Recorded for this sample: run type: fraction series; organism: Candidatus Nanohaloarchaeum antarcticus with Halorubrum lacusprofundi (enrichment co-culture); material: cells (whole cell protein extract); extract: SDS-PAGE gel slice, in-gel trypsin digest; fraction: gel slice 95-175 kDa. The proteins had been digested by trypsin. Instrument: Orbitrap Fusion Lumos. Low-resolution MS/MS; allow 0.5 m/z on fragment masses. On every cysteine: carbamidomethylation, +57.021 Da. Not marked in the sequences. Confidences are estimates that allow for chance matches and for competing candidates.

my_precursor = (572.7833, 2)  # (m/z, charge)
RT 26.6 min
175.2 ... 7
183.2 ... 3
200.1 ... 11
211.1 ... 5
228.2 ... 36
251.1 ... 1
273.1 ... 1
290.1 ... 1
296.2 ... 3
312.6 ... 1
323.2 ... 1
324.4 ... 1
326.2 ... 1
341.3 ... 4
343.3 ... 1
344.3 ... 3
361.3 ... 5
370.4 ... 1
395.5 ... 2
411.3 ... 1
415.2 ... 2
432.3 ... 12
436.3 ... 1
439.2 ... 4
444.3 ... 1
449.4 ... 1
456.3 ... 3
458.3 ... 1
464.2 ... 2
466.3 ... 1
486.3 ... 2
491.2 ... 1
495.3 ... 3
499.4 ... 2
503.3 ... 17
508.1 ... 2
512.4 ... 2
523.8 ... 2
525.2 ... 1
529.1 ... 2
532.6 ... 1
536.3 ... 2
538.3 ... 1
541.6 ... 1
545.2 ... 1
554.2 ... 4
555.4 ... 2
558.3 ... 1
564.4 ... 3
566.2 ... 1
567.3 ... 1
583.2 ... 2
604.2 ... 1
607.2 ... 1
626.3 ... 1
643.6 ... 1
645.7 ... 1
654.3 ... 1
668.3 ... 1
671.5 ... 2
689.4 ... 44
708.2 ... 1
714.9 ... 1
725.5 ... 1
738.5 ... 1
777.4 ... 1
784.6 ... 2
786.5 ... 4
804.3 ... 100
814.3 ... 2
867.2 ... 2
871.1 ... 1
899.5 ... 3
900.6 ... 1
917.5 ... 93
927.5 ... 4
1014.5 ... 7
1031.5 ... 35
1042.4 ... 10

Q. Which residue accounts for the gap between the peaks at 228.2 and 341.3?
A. Difference 113.1, in line with leucine or isoleucine (L/I) (residue mass 113.1).

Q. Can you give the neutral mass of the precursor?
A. 1143.552 Da; that is (m/z − 1.00728) times 2.

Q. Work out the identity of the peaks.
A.
175.2,y1 +R
361.3,y3 +AD
432.3,y4 +A
503.3,y5 +A
689.4,y7 +DA
804.3,y8 +D
917.5,y9 +I
1031.5,y10 +N
228.2,b2 +IN
341.3,b3 +I
456.3,b4 +D
344.3,y3-NH3
415.2,y4-NH3
486.3,y5-NH3
786.5,y8-H2O
899.5,y9-H2O
1014.5,y10-NH3
211.1,b2-NH3
439.2,b4-NH3
554.2,b5-NH3
200.1,a2
900.6,y9-H2O isotope

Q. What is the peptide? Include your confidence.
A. INIDDAAAADR
Match confidence: 0.99

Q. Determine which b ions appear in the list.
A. b2, b3 and b4.

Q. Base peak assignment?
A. The peak at m/z 804.3 is the ion y8, which here means the last 8 residues (DDAAAADR), charge 1+.

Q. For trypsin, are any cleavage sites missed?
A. Missed sites: 0.